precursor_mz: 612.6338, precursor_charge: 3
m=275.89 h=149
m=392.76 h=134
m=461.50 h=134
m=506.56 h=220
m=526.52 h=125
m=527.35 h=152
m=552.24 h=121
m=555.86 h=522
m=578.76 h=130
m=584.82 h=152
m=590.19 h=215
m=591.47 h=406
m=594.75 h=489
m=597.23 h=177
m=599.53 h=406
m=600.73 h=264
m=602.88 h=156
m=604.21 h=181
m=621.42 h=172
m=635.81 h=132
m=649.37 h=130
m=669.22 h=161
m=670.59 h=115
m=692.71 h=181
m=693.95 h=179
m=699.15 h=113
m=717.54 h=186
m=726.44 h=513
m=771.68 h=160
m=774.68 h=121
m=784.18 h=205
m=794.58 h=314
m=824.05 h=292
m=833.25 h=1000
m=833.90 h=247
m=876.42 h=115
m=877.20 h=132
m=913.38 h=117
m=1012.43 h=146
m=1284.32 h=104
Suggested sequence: GITINTSHVEYS[Formyl]TETR
ID confidence: 70%
Alternative assignments: GITINTSHVEYST[Formyl]ETR (10%); GITINTSHVEYSTET[Formyl]R (5%)
The fragments leave the site open.
Taxon: Trichococcus patagoniensis
Precursor neutral mass: 1834.880 Da
Peak labels for the first candidate: 833.25 is y14 2+; 555.86 is y14 3+; 726.44 is y12 2+; 599.53 is b11-H2O 2+; 506.56 is y8 2+ or y4; 784.18 is y6; 717.54 is y12-H2O 2+; 604.21 is y5-NH3; 621.42 is y5; 669.22 is y11 2+ or b7-H2O; 1012.43 is y8; 392.76 is y6 2+; 913.38 is y7

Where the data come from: This sample is of Trichococcus patagoniensis origin. The sample: strain: DSM 18806T; material: cells; treatment: growth at 0 °C; extract: French press lysate, in-gel tryptic digest; fraction: gel slice c. The protease used was trypsin. Acquired on LTQ Orbitrap with CID. Fragment masses are of low resolution, good to about 0.5 m/z.